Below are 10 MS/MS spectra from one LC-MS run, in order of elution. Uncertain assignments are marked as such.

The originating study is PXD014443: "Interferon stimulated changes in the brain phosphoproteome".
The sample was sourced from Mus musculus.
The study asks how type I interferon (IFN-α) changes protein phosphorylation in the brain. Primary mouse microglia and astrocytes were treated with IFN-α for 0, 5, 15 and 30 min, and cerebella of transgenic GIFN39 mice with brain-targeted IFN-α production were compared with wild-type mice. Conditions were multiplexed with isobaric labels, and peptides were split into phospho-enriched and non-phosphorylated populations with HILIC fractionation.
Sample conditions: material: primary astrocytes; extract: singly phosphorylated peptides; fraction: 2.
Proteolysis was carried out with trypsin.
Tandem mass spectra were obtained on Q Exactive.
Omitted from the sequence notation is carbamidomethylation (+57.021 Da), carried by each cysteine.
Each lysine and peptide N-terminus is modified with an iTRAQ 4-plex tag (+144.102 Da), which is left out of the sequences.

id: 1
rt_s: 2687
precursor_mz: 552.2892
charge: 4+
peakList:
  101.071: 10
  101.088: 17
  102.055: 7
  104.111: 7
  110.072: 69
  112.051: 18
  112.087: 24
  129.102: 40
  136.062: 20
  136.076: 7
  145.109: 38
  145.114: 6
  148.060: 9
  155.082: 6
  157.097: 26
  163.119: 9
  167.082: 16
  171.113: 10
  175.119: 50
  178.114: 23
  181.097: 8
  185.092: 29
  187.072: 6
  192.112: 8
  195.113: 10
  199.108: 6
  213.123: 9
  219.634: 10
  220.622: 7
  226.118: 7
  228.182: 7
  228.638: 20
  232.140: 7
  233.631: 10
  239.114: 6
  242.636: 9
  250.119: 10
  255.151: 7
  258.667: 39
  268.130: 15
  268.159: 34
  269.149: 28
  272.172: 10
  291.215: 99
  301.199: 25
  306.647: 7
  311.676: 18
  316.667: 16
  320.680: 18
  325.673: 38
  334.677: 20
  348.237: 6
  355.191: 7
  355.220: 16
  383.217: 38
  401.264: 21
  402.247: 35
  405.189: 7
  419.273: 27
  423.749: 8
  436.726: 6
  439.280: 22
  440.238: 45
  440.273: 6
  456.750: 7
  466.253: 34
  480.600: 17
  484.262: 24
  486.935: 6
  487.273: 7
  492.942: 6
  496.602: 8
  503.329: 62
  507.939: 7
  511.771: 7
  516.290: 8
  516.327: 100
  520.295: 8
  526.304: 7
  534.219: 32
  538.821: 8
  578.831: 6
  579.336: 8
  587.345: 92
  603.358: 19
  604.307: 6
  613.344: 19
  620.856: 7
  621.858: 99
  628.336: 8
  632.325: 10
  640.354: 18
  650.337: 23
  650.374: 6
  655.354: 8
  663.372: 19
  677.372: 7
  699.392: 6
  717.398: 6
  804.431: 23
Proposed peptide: THTPS(ph)PTSPKSNSPQK (65%) or THTPSPTS(ph)PKSNSPQK (30%)
Taxon: Mus musculus
Ions assigned, assuming the first: 291.22 -> y1 +K, 419.27 -> y2 +Q, 516.33 -> y3 +P, 258.67 -> y3(2+), 603.36 -> y4 +S, 717.40 -> y5 +N, 804.43 -> y6 +S, 538.82 -> y7(2+) +K, 587.35 -> y8(2+) +P, 383.22 -> b2 +TH, 192.11 -> b2(2+), 484.26 -> b3 +T, 242.64 -> b3(2+), 401.26 -> y2-H2O, 402.25 -> y2-NH3, 699.39 -> y5-H2O, 578.83 -> y8-NH3(2+), 621.86 -> y9-H2O(2+), 466.25 -> b3-H2O, 233.63 -> b3-H2O(2+), 650.34 -> b5-H3PO4, 325.67 -> b5-H3PO4(2+), 355.22 -> a2, 157.10 -> internal-SP-CO, 167.08 -> internal-SP-H2O, 171.11 -> internal-TP-CO, 181.10 -> internal-TP-H2O, 185.09 -> internal-SP, 199.11 -> internal-TP, 226.12 -> internal-PQ, 239.11 -> internal-HT, 101.07 -> immonium Q, 110.07 -> immonium H, 145.11 -> intact tag, 579.34 -> y8-NH3(2+) isotope

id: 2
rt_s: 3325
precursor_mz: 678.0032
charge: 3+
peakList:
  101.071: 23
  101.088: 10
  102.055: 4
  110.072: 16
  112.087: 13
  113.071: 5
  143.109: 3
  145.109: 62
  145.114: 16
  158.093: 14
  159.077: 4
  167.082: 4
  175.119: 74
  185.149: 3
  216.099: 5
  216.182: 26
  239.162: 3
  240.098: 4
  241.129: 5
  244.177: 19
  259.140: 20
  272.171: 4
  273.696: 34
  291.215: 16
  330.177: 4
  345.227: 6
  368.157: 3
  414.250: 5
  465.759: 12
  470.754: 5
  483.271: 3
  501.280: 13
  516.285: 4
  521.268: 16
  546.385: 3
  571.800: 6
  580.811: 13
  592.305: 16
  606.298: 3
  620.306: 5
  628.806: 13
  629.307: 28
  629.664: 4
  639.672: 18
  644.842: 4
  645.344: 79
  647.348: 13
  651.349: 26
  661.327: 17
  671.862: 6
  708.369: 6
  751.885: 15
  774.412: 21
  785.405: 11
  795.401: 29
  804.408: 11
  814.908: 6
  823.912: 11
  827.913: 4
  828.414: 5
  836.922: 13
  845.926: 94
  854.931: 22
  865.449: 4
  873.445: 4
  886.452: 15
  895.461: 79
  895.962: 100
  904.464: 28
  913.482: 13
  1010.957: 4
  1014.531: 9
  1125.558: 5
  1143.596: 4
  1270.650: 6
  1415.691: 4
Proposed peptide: VTSSQQQTRIS(ph)ASSATR (99%)
Calculated monoisotopic mass: 2030.9868 Da | Bond coverage: 8 of 16 | Taxon: Mus musculus
Ions assigned: 175.12 -> y1 +R, 521.27 -> y5, 592.31 -> y6 +A, 629.31 -> y11(2+), 244.18 -> b1 +V, 345.23 -> b2 +T, 647.35 -> b5 +SSQ, 580.81 -> b9(2+), 158.09 -> y1-NH3, 259.14 -> y2-NH3, 330.18 -> y3-NH3, 661.33 -> y7-H3PO4, 774.41 -> y8-H3PO4, 465.76 -> y9-H3PO4(2+), 516.29 -> y10-H3PO4(2+), 708.37 -> y13-H3PO4(2+), 751.89 -> y14-H3PO4(2+), 795.40 -> y15-H3PO4(2+), 845.93 -> y16-H3PO4(2+), 414.25 -> b3-H2O, 501.28 -> b4-H2O, 1143.60 -> b9-NH3, 571.80 -> b9-H2O(2+), 671.86 -> b11-H3PO4(2+), 216.18 -> a1, 645.34 -> precursor-H3PO4(3+), 159.08 -> internal-AS, 216.10 -> internal-SQ, 101.07 -> immonium Q, 112.09 -> immonium R-NH3, 145.11 -> intact tag

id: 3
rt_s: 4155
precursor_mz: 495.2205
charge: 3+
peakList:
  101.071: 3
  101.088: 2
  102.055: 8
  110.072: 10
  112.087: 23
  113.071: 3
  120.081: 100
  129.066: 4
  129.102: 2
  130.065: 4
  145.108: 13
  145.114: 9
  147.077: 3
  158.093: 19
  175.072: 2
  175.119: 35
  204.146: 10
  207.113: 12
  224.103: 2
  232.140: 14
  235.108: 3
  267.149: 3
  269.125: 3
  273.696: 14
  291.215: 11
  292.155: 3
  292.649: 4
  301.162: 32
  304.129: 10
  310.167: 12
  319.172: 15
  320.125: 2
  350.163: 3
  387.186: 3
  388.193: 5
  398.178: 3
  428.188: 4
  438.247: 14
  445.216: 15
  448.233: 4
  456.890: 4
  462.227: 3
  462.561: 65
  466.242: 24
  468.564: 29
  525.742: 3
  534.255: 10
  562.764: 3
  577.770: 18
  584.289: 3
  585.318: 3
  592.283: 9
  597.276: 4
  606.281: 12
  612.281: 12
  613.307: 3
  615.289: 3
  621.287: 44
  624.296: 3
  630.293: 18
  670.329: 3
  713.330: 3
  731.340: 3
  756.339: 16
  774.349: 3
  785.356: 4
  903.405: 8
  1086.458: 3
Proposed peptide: SSFFGDRGSGS(ph)R (50%) or SSFFGDRGS(ph)GSR (45%)
Taxon: Mus musculus
Ions assigned, assuming the first: 175.12 -> y1 +R, 232.14 -> b1 +S, 319.17 -> b2 +S, 466.24 -> b3 +F, 613.31 -> b4 +F, 670.33 -> b5 +G, 785.36 -> b6 +D, 158.09 -> y1-NH3, 388.19 -> y4-H3PO4, 445.22 -> y5-H3PO4, 387.19 -> y8-H3PO4(2+), 577.77 -> y11-H3PO4(2+), 301.16 -> b2-H2O, 448.23 -> b3-H2O, 462.23 -> b7-H2O(2+), 534.26 -> b9-H2O(2+), 562.76 -> b10-H2O(2+), 606.28 -> b11-H3PO4(2+), 204.15 -> a1, 438.25 -> a3, 462.56 -> precursor-H3PO4(3+), 207.11 -> internal-SF-CO, 235.11 -> internal-SF, 320.13 -> internal-FGD, 112.09 -> immonium R-NH3, 120.08 -> immonium F, 145.11 -> intact tag

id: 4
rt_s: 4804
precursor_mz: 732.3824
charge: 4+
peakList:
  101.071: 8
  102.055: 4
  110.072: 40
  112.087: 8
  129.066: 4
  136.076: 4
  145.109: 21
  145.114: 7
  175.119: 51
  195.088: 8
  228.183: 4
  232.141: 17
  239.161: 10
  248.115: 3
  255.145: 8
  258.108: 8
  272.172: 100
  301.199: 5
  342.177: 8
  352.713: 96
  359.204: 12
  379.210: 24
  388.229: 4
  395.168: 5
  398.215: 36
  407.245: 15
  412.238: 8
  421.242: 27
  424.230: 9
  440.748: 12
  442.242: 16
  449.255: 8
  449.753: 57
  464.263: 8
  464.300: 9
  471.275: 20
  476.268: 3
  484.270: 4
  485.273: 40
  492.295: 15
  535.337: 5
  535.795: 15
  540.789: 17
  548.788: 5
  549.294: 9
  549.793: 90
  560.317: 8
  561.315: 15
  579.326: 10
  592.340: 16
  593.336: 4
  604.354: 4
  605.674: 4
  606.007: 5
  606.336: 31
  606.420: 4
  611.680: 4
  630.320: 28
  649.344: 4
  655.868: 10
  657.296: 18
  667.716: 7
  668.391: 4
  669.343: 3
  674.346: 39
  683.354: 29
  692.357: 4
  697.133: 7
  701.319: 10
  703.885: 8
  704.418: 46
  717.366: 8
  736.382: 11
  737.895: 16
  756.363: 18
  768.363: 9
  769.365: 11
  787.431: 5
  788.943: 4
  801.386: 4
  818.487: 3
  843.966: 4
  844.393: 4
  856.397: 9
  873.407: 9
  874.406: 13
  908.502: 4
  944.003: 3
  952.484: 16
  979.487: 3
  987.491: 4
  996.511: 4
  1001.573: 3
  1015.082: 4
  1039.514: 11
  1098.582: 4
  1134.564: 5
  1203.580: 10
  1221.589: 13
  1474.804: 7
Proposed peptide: AKTDHGAEIVYKSPVVSGDT(ph)SPR (60%) or AKTDHGAEIVYKSPVVS(ph)GDTSPR (20%) or AKTDHGAEIVY(ph)KSPVVSGDTSPR (10%) or AKTDHGAEIVYKS(ph)PVVSGDTSPR (5%)
Taxon: Mus musculus
Ions assigned, assuming the first: 175.12 -> y1 +R, 272.17 -> y2 +P, 359.20 -> y3 +S, 979.49 -> y16(2+), 704.42 -> b4, 352.71 -> b4(2+), 421.24 -> b5(2+) +H, 449.75 -> b6(2+) +G, 485.27 -> b7(2+) +A, 1098.58 -> b8 +E, 549.79 -> b8(2+), 606.34 -> b9(2+) +I, 655.87 -> b10(2+) +V, 611.68 -> b13(3+) +YKS, 1015.08 -> b15(2+) +PV, 255.15 -> y2-NH3, 342.18 -> y3-NH3, 442.24 -> y4-H3PO4, 701.32 -> y7-H3PO4, 996.51 -> y10-H3PO4, 412.24 -> b5-H2O(2+), 440.75 -> b6-H2O(2+), 476.27 -> b7-H2O(2+), 540.79 -> b8-H2O(2+), 908.50 -> b13-NH3(2+), 101.07 -> internal-GA-CO, 129.07 -> internal-GA, 195.09 -> internal-HG, 258.11 -> internal-GAE, 395.17 -> internal-HGAE, 535.34 -> internal-VYK, 102.06 -> immonium E, 110.07 -> immonium H, 112.09 -> immonium R-NH3, 136.08 -> immonium Y, 145.11 -> intact tag

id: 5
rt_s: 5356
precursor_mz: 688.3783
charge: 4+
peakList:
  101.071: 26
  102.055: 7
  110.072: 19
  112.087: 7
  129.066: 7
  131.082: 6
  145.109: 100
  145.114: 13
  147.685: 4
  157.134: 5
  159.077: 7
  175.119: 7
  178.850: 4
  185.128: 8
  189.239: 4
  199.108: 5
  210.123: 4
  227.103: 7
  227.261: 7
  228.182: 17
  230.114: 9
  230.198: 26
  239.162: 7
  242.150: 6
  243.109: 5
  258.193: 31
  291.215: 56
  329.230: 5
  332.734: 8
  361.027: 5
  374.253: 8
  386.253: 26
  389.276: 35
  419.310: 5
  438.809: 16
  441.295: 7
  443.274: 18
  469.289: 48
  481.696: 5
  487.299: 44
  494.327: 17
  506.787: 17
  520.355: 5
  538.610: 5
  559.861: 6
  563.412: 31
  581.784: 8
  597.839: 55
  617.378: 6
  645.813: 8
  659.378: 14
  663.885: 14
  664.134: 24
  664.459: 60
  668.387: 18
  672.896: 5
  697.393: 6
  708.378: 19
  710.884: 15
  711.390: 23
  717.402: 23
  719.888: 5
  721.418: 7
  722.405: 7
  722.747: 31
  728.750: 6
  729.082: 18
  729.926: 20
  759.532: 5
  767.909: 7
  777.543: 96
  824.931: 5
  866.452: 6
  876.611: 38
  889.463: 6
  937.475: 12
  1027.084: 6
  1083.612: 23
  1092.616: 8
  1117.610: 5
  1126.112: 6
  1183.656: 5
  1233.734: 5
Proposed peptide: IAGTPGTGGRLS(ph)PENNQVLTKK (98%)
Calculated monoisotopic mass: 2749.4853 Da | Bond coverage: 12 of 21 | Taxon: Mus musculus
Ions assigned: 291.22 -> y1 +K, 563.41 -> y2 +K, 664.46 -> y3 +T, 332.73 -> y3(2+), 777.54 -> y4 +L, 389.28 -> y4(2+), 876.61 -> y5 +V, 438.81 -> y5(2+), 559.86 -> y7(2+) +NQ, 729.93 -> y10(2+) +PEN, 258.19 -> b1 +I, 329.23 -> b2 +A, 386.25 -> b3 +G, 487.30 -> b4 +T, 506.79 -> b10(2+), 759.53 -> y4-H2O, 494.33 -> y6-NH3(2+), 672.90 -> y9-NH3(2+), 721.42 -> y10-NH3(2+), 1083.61 -> y18-H3PO4(2+), 469.29 -> b4-H2O, 597.84 -> b12-H3PO4(2+), 710.88 -> b14-H3PO4(2+), 767.91 -> b15-H3PO4(2+), 824.93 -> b16-H3PO4(2+), 230.20 -> a1, 663.89 -> precursor-H3PO4(4+), 129.07 -> internal-AG, 131.08 -> internal-GT-CO, 159.08 -> internal-GT, 199.11 -> internal-TP, 227.10 -> internal-PE, 230.11 -> internal-AGT, 243.11 -> internal-NQ, 374.25 -> internal-TK, 101.07 -> immonium Q, 102.06 -> immonium E, 112.09 -> immonium R-NH3, 145.11 -> intact tag, 664.13 -> precursor-H3PO4(4+) isotope, 711.39 -> b14-H3PO4(2+) isotope

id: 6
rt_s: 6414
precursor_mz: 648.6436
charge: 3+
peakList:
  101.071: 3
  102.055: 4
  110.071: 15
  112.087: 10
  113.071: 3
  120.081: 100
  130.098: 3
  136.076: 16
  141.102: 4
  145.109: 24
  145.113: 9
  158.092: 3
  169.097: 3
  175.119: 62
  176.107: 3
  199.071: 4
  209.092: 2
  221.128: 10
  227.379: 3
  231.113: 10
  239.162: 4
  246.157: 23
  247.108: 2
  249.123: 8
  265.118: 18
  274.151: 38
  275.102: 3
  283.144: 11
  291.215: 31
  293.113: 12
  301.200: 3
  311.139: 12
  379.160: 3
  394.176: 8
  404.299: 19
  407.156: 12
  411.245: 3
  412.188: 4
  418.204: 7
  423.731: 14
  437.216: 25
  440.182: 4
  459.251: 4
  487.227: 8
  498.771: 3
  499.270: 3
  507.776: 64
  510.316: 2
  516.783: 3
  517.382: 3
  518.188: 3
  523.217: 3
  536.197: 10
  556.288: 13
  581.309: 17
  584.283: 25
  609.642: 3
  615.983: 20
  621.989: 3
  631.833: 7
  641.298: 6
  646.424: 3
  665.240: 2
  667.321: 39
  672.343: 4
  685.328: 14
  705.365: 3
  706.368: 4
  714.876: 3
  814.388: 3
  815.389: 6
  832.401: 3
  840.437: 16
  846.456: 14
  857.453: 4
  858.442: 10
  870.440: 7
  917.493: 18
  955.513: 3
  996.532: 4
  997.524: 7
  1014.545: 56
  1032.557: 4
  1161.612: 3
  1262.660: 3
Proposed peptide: EYFTFPASKS(ph)QDR (90%) or EYFTFPAS(ph)KSQDR (5%)
Calculated monoisotopic mass: 1942.9070 Da | Bond coverage: 7 of 12 | Taxon: Mus musculus
Ions assigned, assuming the first: 175.12 -> y1 +R, 418.20 -> y3 +QD, 274.15 -> b1 +E, 437.22 -> b2 +Y, 584.28 -> b3 +F, 685.33 -> b4 +T, 832.40 -> b5 +F, 158.09 -> y1-NH3, 487.23 -> y4-H3PO4, 846.46 -> y6-H3PO4, 423.73 -> y6-H3PO4(2+), 917.49 -> y7-H3PO4, 459.25 -> y7-H3PO4(2+), 1014.55 -> y8-H3PO4, 507.78 -> y8-H3PO4(2+), 1161.61 -> y9-H3PO4, 581.31 -> y9-H3PO4(2+), 1262.66 -> y10-H3PO4, 631.83 -> y10-H3PO4(2+), 705.37 -> y11-H3PO4(2+), 667.32 -> b4-H2O, 814.39 -> b5-H2O, 714.88 -> b10-H3PO4(2+), 246.16 -> a1, 556.29 -> a3, 615.98 -> precursor-H3PO4(3+), 141.10 -> internal-PA-CO, 169.10 -> internal-PA, 221.13 -> internal-FT-CO, 231.11 -> internal-FT-H2O, 249.12 -> internal-FT, 283.14 -> internal-YF-CO, 311.14 -> internal-YF, 394.18 -> internal-YFT-H2O, 412.19 -> internal-YFT, 101.07 -> immonium Q, 102.06 -> immonium E, 112.09 -> immonium R-NH3, 120.08 -> immonium F, 136.08 -> immonium Y, 145.11 -> intact tag

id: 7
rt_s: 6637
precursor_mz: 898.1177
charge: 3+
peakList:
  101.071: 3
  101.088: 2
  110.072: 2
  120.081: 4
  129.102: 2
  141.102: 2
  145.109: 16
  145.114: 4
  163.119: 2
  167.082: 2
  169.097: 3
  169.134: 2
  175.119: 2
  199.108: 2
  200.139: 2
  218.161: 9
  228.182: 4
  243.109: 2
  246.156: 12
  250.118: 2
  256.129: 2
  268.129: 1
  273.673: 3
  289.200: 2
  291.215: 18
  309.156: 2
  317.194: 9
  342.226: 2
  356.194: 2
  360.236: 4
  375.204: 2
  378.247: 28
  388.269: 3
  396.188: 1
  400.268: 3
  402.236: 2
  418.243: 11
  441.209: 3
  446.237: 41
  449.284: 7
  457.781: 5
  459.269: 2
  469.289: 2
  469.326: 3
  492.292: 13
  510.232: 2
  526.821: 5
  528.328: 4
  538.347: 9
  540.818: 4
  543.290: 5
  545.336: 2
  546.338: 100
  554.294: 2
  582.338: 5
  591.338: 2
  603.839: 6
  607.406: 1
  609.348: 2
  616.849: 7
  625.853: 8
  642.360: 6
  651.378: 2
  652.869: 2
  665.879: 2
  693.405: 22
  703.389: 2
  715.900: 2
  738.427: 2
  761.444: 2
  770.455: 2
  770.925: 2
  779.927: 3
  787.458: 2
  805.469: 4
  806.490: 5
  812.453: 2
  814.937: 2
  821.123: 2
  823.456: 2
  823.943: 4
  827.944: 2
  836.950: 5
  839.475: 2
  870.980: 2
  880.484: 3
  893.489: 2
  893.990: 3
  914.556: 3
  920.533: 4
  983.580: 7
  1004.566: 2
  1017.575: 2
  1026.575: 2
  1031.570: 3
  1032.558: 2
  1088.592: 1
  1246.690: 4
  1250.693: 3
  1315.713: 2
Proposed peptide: TAEPVKS(ph)PTS(ph)PTQNLFPASK (95%)
Calculated monoisotopic mass: 2691.3287 Da | Bond coverage: 14 of 19 | Taxon: Mus musculus
Ions assigned: 291.22 -> y1 +K, 378.25 -> y2 +S, 449.28 -> y3 +A, 546.34 -> y4 +P, 273.67 -> y4(2+), 693.41 -> y5 +F, 806.49 -> y6 +L, 920.53 -> y7 +N, 1246.69 -> y10 +PTQ, 246.16 -> b1 +T, 317.19 -> b2 +A, 446.24 -> b3 +E, 543.29 -> b4 +P, 642.36 -> b5 +V, 914.56 -> b6 +K, 457.78 -> b6(2+), 360.24 -> y2-H2O, 528.33 -> y4-H2O, 1031.57 -> y8-NH3, 1315.71 -> y11-H3PO4, 983.58 -> b7-H3PO4, 492.29 -> b7-H3PO4(2+), 540.82 -> b8-H3PO4(2+), 591.34 -> b9-H3PO4(2+), 218.16 -> a1, 289.20 -> a2, 418.24 -> a3, 141.10 -> internal-PA-CO, 169.10 -> internal-PA, 199.11 -> internal-PT, 243.11 -> internal-QN, 256.13 -> internal-PAS, 356.19 -> internal-QNL, 375.20 -> internal-NLF, 441.21 -> internal-PTQN, 469.33 -> internal-PVK, 554.29 -> internal-PTQNL, 101.07 -> immonium Q, 120.08 -> immonium F, 145.11 -> intact tag

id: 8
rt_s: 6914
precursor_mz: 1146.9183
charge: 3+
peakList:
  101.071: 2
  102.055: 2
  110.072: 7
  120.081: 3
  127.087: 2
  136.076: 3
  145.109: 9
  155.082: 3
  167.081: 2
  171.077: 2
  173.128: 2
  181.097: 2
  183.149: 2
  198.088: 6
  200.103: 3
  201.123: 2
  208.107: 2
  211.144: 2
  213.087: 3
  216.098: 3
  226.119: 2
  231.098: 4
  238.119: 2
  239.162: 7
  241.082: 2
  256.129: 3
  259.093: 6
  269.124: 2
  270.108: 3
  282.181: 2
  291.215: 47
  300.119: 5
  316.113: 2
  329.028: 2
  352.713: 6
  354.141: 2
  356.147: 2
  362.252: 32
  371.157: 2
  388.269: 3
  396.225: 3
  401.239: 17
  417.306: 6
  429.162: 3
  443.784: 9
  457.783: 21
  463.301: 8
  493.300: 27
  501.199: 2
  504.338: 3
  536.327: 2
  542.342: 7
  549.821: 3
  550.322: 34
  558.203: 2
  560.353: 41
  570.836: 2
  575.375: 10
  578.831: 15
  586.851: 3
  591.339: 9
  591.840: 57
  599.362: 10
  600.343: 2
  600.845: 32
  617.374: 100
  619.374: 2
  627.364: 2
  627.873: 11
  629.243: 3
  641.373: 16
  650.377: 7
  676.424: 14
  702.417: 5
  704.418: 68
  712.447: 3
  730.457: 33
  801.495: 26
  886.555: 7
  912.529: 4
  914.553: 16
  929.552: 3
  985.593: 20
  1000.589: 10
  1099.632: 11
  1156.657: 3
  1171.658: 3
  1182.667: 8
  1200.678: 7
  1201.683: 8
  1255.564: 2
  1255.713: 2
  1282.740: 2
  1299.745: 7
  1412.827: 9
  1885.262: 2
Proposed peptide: KSAEPLANTVLAS(ph)ETEEEGNAQALGPTAK (50%) or KSAEPLANTVLASET(ph)EEEGNAQALGPTAK (45%)
Taxon: Mus musculus
Ions assigned, assuming the first: 291.22 -> y1 +K, 362.25 -> y2 +A, 463.30 -> y3 +T, 560.35 -> y4 +P, 617.37 -> y5 +G, 730.46 -> y6 +L, 801.50 -> y7 +A, 929.55 -> y8 +Q, 1000.59 -> y9 +A, 1171.66 -> y11 +GN, 417.31 -> b1 +K, 504.34 -> b2 +S, 575.38 -> b3 +A, 704.42 -> b4 +E, 352.71 -> b4(2+), 401.24 -> b5(2+) +P, 914.55 -> b6 +L, 457.78 -> b6(2+), 985.59 -> b7 +A, 493.30 -> b7(2+), 1099.63 -> b8 +N, 550.32 -> b8(2+), 1200.68 -> b9 +T, 600.85 -> b9(2+), 1299.75 -> b10 +V, 650.38 -> b10(2+), 1412.83 -> b11 +L, 542.34 -> y4-H2O, 599.36 -> y5-H2O, 600.34 -> y5-NH3, 712.45 -> y6-H2O, 912.53 -> y8-NH3, 1182.67 -> b9-H2O, 591.84 -> b9-H2O(2+), 641.37 -> b10-H2O(2+), 676.42 -> a4, 886.56 -> a6, 127.09 -> internal-GP-CO, 155.08 -> internal-GP, 173.13 -> internal-TV-CO, 183.15 -> internal-PL-CO, 198.09 -> internal-NT-H2O, 200.10 -> internal-AQ, 201.12 -> internal-TV, 211.14 -> internal-PL, 213.09 -> internal-ET-H2O, 216.10 -> internal-NT, 231.10 -> internal-ET, 238.12 -> internal-GPT-H2O, 241.08 -> internal-EE-H2O, 256.13 -> internal-GPT, 259.09 -> internal-EE, 282.18 -> internal-PLA, 316.11 -> internal-EEG, 396.23 -> internal-PLAN, 101.07 -> immonium Q, 102.06 -> immonium E, 145.11 -> intact tag, 1201.68 -> b9 isotope

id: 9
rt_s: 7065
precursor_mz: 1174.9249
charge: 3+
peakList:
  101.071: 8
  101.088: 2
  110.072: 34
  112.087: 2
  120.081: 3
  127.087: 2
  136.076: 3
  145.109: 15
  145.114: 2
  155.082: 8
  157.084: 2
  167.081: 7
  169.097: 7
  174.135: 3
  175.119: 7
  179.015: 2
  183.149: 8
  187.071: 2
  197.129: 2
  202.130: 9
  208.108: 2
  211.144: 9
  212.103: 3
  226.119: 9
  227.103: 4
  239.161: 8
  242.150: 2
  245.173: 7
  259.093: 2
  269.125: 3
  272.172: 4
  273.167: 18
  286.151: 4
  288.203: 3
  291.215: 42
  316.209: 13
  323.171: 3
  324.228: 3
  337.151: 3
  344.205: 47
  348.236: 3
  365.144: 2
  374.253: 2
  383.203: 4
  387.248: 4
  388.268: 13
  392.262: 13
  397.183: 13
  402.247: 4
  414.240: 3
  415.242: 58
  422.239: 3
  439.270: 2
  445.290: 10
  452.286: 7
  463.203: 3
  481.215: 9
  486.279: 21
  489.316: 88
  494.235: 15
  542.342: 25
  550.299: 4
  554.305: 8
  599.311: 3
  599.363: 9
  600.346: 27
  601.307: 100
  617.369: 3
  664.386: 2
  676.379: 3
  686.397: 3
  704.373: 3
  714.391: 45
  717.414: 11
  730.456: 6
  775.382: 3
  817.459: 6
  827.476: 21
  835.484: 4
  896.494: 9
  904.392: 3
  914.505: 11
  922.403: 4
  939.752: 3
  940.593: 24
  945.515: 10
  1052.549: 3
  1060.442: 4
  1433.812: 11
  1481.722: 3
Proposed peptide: GAAAADLLSSS(ph)PESQHGGTQPPGGGQPLLQPTK (65%) or GAAAADLLSS(ph)SPESQHGGTQPPGGGQPLLQPTK (10%) or GAAAADLLSSSPES(ph)QHGGTQPPGGGQPLLQPTK (10%) or GAAAADLLSSSPESQHGGT(ph)QPPGGGQPLLQPTK (10%)
Taxon: Mus musculus
Ions assigned, assuming the first: 291.22 -> y1 +K, 392.26 -> y2 +T, 489.32 -> y3 +P, 617.37 -> y4 +Q, 730.46 -> y5 +L, 940.59 -> y7 +PL, 1433.81 -> y13, 717.41 -> y13(2+), 202.13 -> b1 +G, 273.17 -> b2 +A, 344.21 -> b3 +A, 415.24 -> b4 +A, 486.28 -> b5 +A, 601.31 -> b6 +D, 714.39 -> b7 +L, 827.48 -> b8 +L, 914.51 -> b9 +S, 374.25 -> y2-H2O, 599.36 -> y4-H2O, 600.35 -> y4-NH3, 896.49 -> b9-H2O, 922.40 -> b18-NH3(2+), 174.14 -> a1, 245.17 -> a2, 316.21 -> a3, 387.25 -> a4, 686.40 -> a7, 127.09 -> internal-PG-CO, 155.08 -> internal-PG, 183.15 -> internal-PL-CO, 187.07 -> internal-AD, 211.14 -> internal-PL, 212.10 -> internal-PGG, 226.12 -> internal-QP, 227.10 -> internal-PE, 242.15 -> internal-LQ, 269.13 -> internal-PGGG, 323.17 -> internal-QPP, 324.23 -> internal-PLL, 397.18 -> internal-PGGGQ, 452.29 -> internal-QPLL, 494.24 -> internal-PPGGGQ, 101.07 -> immonium Q, 110.07 -> immonium H, 145.11 -> intact tag

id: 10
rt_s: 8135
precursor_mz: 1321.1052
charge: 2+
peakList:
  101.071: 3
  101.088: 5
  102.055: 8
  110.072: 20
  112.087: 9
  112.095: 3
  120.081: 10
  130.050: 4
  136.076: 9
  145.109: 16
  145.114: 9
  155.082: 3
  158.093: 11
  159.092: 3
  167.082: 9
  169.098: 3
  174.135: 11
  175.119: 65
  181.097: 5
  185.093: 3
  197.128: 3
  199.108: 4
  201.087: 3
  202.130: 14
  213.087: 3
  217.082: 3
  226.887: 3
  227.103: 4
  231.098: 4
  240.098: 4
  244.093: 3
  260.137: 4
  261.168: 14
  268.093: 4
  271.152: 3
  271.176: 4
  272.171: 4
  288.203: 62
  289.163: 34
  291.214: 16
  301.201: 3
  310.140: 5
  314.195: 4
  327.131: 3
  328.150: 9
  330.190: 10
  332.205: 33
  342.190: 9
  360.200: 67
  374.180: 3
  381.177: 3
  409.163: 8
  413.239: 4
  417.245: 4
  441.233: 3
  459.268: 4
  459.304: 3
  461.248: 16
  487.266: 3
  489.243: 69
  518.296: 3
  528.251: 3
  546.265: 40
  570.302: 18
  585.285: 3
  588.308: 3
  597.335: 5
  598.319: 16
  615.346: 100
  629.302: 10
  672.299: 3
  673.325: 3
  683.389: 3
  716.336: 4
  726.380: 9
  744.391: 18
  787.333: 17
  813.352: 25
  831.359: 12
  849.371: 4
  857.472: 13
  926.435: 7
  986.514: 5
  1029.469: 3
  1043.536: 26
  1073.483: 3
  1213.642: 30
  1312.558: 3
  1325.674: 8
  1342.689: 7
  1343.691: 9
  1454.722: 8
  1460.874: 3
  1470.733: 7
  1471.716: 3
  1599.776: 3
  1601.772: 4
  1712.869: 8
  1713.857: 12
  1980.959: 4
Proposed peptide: GSAEGTS(ph)DLEQEGLGEIEPTEIR (65%) or GSAEGT(ph)SDLEQEGLGEIEPTEIR (30%)
Taxon: Mus musculus
Ions assigned, assuming the first: 175.12 -> y1 +R, 288.20 -> y2 +I, 417.25 -> y3 +E, 518.30 -> y4 +T, 615.35 -> y5 +P, 744.39 -> y6 +E, 857.47 -> y7 +I, 986.51 -> y8 +E, 1043.54 -> y9 +G, 1213.64 -> y11 +GL, 1342.69 -> y12 +E, 1470.73 -> y13 +Q, 1599.78 -> y14 +E, 1712.87 -> y15 +L, 202.13 -> b1 +G, 289.16 -> b2 +S, 360.20 -> b3 +A, 489.24 -> b4 +E, 546.27 -> b5 +G, 158.09 -> y1-NH3, 271.18 -> y2-NH3, 597.34 -> y5-H2O, 598.32 -> y5-NH3, 726.38 -> y6-H2O, 271.15 -> b2-H2O, 342.19 -> b3-H2O, 528.25 -> b5-H2O, 629.30 -> b6-H2O, 716.34 -> b7-H3PO4, 831.36 -> b8-H3PO4, 1073.48 -> b10-H3PO4, 174.14 -> a1, 261.17 -> a2, 332.21 -> a3, 461.25 -> a4, 181.10 -> internal-PT-H2O, 199.11 -> internal-PT, 201.09 -> internal-AE, 213.09 -> internal-TE-H2O, 227.10 -> internal-EP, 231.10 -> internal-TE, 310.14 -> internal-EPT-H2O, 328.15 -> internal-EPT, 413.24 -> internal-LGEI, 441.23 -> internal-IEPT, 101.07 -> immonium Q, 102.06 -> immonium E, 112.09 -> immonium R-NH3, 145.11 -> intact tag, 1343.69 -> y12 isotope